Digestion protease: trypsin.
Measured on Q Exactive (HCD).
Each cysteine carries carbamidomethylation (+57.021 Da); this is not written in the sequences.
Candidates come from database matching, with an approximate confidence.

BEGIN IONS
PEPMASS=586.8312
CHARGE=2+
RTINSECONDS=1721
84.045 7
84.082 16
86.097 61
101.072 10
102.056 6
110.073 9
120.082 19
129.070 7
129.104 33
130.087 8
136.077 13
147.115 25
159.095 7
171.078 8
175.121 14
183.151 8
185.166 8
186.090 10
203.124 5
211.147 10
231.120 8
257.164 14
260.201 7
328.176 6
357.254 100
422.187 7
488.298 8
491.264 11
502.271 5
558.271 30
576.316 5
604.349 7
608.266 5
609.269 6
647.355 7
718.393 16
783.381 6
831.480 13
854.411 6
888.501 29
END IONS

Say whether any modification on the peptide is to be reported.
The answer is no.

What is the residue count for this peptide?
The peptide has 13 residues.

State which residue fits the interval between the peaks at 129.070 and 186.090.
Taking the difference yields 57.020, in agreement with glycine (G), residue mass 57.021.

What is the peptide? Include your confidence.
  AGGVGLNLSAASR	99%

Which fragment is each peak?
86.097 -> L/I immonium, 101.072 -> a2, 129.070 -> b2, 175.121 -> y1, 186.090 -> b3, 491.264 -> y5, 604.349 -> y6, 718.393 -> y7, 831.480 -> y8, 888.501 -> y9

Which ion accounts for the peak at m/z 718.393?
At m/z 718.393: y7, corresponding to the last 7 residues (NLSAASR), charge 1+.

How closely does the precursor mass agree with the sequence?
The theoretical value, m/z 586.8227, yields a relative error of +14.4 ppm.

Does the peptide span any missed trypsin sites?
Missed sites: 0.